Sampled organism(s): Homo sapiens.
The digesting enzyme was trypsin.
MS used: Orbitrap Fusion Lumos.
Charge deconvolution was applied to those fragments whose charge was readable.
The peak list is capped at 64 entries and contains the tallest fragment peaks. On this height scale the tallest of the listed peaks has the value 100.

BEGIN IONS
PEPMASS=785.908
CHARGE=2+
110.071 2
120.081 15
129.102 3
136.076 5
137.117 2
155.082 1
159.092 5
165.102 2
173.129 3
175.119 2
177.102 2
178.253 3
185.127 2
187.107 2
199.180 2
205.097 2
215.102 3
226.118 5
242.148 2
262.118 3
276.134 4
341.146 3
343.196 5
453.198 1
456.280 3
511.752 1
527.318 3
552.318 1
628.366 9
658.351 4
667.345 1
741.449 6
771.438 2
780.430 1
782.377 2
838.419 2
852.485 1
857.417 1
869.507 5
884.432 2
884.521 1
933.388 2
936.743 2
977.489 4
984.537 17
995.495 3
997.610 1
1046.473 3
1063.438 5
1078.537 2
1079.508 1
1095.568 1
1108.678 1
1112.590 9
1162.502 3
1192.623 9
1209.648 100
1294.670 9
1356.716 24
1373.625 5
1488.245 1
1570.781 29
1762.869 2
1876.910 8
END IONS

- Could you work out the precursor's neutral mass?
  First m/z − 1.00728, then × 2: 1569.801 Da.

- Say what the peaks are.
  1209.648 [y11] | 1356.716 [y12] | 984.537 [y9] | 120.081 [F immonium] | 1192.623 [y11-NH3] | 1112.590 [y10] | 628.366 [y6] | 741.449 [y7] | 869.507 [y8] | 343.196 [y3] | 226.118 [internal-PQ] | 215.102 [b2] | 527.318 [y5] | 341.146 [internal-PQD] | 456.280 [y4] | 242.148 [y2] | 185.127 [y1] | 187.107 [a2] | 852.485 [y8-NH3] | 1095.568 [y10-NH3]

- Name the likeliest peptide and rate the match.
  {"VDFPQDQLTALTGR(+10.01)": 0.99}

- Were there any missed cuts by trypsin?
  None were missed.

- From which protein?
  Malate dehydrogenase, mitochondrial (MDH2, P40926), residues 216 to 229.

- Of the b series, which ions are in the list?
  b2.